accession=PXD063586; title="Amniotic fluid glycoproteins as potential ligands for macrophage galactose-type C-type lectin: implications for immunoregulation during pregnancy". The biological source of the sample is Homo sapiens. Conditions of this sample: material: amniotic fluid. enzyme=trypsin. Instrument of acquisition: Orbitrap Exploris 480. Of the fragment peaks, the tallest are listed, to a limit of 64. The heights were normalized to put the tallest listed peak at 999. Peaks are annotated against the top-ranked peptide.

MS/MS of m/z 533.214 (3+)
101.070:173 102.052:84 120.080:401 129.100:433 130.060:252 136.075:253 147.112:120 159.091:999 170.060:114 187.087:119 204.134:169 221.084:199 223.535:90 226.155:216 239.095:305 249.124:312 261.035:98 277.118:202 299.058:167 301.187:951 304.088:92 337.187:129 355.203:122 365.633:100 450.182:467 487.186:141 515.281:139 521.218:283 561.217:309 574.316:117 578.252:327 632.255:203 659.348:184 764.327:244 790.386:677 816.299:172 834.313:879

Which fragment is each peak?
y1 = 147.11, y2 = 204.13, y3 = 301.19, y4 = 450.18, y5 = 578.25, y6 = 764.33, b2 = 226.16, b3 = 355.20, b5 = 632.26, b7 = 834.31, y5-NH3 = 561.22, b3-H2O = 337.19, b7-H2O = 816.30, immonium Q = 101.07, immonium W = 159.09

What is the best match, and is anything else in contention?
KPEC[Methylthio]QSDWQC[Methylthio]PGK, very high, 99%

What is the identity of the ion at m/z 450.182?
m/z 450.182 = y4; the last 4 residues (CPGK), charge 1+.